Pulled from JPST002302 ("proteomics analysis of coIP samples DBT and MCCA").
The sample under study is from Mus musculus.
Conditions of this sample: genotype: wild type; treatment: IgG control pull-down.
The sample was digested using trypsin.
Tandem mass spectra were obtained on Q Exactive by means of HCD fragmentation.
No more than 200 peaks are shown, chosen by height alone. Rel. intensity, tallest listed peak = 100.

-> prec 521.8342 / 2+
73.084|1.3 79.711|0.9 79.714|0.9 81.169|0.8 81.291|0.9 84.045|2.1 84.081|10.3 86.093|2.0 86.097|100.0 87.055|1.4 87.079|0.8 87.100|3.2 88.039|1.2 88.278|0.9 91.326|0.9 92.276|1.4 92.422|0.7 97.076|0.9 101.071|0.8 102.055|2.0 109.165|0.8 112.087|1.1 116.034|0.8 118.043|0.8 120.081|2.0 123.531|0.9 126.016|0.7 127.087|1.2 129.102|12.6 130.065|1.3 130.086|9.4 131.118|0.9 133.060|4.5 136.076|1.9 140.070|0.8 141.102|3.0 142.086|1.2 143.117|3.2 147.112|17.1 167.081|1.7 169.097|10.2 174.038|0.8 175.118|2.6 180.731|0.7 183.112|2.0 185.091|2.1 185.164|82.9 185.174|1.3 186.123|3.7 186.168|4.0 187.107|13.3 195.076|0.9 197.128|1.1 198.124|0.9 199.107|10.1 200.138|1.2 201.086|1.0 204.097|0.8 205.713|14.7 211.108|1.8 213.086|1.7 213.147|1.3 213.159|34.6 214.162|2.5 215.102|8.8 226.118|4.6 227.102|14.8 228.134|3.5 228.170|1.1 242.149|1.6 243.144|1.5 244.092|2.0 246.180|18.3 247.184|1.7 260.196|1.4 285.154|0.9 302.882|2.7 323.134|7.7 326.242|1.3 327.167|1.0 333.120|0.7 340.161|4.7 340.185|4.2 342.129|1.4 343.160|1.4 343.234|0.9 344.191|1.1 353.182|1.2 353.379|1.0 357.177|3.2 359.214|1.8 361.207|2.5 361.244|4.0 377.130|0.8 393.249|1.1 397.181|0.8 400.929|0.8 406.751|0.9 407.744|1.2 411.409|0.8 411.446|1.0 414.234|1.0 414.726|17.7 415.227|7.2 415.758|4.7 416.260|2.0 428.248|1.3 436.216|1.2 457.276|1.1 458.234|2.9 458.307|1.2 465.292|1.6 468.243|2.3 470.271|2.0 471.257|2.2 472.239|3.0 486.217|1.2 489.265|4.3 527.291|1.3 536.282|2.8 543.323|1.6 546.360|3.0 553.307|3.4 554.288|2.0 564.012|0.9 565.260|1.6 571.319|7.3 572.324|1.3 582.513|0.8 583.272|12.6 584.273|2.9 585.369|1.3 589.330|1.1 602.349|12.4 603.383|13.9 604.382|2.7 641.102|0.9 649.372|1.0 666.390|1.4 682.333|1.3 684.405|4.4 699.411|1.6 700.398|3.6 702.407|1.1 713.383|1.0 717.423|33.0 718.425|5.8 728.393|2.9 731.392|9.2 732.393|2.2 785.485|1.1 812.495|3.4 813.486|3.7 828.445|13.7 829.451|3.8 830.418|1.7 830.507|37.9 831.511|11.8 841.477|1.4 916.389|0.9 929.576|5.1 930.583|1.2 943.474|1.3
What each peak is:
mz,ion
147.112,y(1) +K
260.196,y(2) +L
361.244,y(3) +T
546.360,y(4) +K[Carbamidomethyl]
603.383,y(5) +G
717.423,y(6) +N
359.214,y(6)++
830.507,y(7) +I
415.758,y(7)++
929.576,y(8) +V
465.292,y(8)++
213.159,b(2) +LV
326.242,b(3) +I
129.102,y(1)-H2O
130.086,y(1)-NH3
343.234,y(3)-H2O
585.369,y(5)-H2O
699.411,y(6)-H2O
700.398,y(6)-NH3
812.495,y(7)-H2O
813.486,y(7)-NH3
406.751,y(7)-H2O++
185.164,a(2)
200.138,internal IN-CO
228.134,internal IN
243.144,internal GK[Carbamidomethyl]
285.154,internal ING
344.191,internal GK[Carbamidomethyl]T
457.276,internal GK[Carbamidomethyl]TL
458.234,internal NGK[Carbamidomethyl]T
470.271,internal INGK[Carbamidomethyl]
84.081,imm K-NH3
86.097,imm L/I
87.055,imm N
87.100,imm L/I isotope
186.168,a(2) isotope
214.162,b(2) isotope
416.260,y(7)++ isotope
604.382,y(5) isotope
718.425,y(6) isotope
831.511,y(7) isotope
930.583,y(8) isotope
Ranked matches: {"LVINGK[Carbamidomethyl]TLK": 0.90}
Mods: carbamidomethylation on K6
Formula: C47H87N13O13
Calculated monoisotopic mass: 1041.6546 Da
Bonds covered: 8 of 8
Precursor neutral mass: 1041.654 Da
Residues whose order the peaks leave open: none